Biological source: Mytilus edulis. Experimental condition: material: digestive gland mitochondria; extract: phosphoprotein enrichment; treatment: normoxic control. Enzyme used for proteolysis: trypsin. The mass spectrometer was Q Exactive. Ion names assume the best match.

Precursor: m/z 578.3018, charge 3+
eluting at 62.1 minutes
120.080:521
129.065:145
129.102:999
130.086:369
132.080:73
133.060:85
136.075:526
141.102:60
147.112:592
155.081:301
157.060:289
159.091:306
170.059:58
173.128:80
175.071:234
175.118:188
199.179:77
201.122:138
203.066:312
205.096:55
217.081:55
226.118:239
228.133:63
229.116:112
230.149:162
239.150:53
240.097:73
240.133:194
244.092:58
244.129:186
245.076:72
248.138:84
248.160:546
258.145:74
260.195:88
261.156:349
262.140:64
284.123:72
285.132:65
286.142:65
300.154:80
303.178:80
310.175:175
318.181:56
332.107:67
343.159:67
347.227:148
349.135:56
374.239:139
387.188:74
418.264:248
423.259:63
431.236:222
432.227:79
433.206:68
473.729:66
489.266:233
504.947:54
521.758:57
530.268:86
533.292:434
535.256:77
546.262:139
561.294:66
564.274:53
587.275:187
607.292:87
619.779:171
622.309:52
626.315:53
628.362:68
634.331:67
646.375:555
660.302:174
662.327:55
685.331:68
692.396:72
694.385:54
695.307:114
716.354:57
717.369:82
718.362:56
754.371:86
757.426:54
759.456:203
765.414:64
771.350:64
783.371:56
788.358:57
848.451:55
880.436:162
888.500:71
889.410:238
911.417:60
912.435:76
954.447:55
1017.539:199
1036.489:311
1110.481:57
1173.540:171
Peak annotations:
mz,ion
129.102,y1-H2O
130.086,y1-NH3
147.112,y1
175.071,a2
201.122,y4-NH3²⁺
203.066,b2
230.149,y2-H2O
248.160,y2
258.145,y5-H2O²⁺
300.154,LDA internal
332.107,b3
347.227,y3
387.188,KEE internal
418.264,y4
533.292,y5
535.256,b9-H2O²⁺
628.362,y6-H2O
646.375,y6
685.331,b12-NH3²⁺
692.396,y12-H2O²⁺
716.354,b6
759.456,y7
888.500,y8
1017.539,y9
Sequence: SDEQKKEELLDAVTK
Match probability: 99%
Mods: none
Mass error: -3.2 ppm
Intensity explained: 39%
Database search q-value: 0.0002
Source protein: Coronin (MEDL_4686, A0A8S3Q202)
Protein positions: 822-836
Protein's organism: Mytilus edulis
Observed mass: 1731.884 Da
Residues whose order the peaks leave open: S1-D2, Q4-K6